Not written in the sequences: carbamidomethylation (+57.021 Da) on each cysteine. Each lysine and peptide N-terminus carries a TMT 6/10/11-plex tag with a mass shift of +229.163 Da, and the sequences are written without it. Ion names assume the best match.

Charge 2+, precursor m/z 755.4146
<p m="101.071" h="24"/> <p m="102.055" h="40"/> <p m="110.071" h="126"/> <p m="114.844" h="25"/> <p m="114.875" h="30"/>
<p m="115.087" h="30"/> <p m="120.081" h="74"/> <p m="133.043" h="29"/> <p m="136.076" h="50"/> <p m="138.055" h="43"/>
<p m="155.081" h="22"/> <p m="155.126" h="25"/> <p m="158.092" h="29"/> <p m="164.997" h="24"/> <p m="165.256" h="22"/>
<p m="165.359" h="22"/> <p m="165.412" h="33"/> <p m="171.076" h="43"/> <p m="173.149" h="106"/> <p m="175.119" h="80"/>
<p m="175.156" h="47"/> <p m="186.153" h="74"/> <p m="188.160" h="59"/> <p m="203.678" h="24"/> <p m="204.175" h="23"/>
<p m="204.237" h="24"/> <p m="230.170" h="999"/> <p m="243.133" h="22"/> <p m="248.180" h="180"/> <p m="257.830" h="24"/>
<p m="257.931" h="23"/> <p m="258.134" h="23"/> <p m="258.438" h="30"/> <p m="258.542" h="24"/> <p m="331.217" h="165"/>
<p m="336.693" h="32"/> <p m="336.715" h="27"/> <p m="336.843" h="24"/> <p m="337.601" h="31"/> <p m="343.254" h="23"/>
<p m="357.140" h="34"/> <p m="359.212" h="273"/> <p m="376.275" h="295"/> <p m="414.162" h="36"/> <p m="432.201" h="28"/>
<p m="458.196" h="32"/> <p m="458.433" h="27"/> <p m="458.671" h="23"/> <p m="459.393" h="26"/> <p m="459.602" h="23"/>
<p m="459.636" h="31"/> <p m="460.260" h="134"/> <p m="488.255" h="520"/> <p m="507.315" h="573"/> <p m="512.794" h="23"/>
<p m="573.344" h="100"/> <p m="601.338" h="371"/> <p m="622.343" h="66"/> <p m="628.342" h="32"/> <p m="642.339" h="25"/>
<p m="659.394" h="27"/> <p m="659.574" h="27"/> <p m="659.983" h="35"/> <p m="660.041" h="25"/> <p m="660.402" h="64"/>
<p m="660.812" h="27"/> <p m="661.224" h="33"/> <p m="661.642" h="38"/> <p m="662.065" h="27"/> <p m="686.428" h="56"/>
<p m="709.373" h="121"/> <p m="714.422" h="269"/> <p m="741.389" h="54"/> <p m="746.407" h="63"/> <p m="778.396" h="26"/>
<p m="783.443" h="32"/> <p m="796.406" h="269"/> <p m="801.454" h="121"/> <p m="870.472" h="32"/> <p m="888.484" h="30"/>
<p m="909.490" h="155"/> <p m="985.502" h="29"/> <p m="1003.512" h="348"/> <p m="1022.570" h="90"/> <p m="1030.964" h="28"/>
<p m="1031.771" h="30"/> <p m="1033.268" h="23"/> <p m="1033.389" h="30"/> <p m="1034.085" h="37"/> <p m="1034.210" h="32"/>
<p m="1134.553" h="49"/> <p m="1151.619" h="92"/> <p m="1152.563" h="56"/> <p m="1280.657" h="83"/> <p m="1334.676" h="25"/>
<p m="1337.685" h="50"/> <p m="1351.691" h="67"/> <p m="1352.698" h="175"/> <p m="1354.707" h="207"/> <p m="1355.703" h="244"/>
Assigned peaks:
m/z 376.275: y1
m/z 507.315: y2
m/z 622.343: y3
m/z 709.373: y4
m/z 796.406: y5
m/z 909.490: y6
m/z 1022.570: y7
m/z 1151.619: y8
m/z 359.212: b1
m/z 488.255: b2
m/z 601.338: b3
m/z 714.422: b4
m/z 801.454: b5
m/z 888.484: b6
m/z 1003.512: b7
m/z 1134.553: b8
m/z 778.396: y5-H2O
m/z 783.443: b5-H2O
m/z 870.472: b6-H2O
m/z 985.502: b7-H2O
m/z 331.217: a1
m/z 460.260: a2
m/z 573.344: a3
m/z 686.428: a4
m/z 746.407: precursor-H2O²⁺
m/z 243.133: internal EL
m/z 102.055: immonium E
m/z 230.170: intact tag
Suggested sequence: EELLSSDMK (prob. 99%)
Mods: only the fixed ones
Elemental formula: C59[13C]8H114N12[15N]2O22S
Monoisotopic mass: 1508.8162 Da
Error: -1.0 ppm
Explained intensity: 62%
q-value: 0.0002
Source protein: Ribosomal oxygenase 2 (Riox2, Q8CD15)
Observed mass: 1508.815 Da
Stretches of unproven order: none

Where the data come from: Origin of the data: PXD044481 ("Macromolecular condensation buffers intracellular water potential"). Species of origin: Mus musculus. The peptides come from proteins digested with trypsin. Spectra were acquired by HCD fragmentation; the instrument was Q Exactive.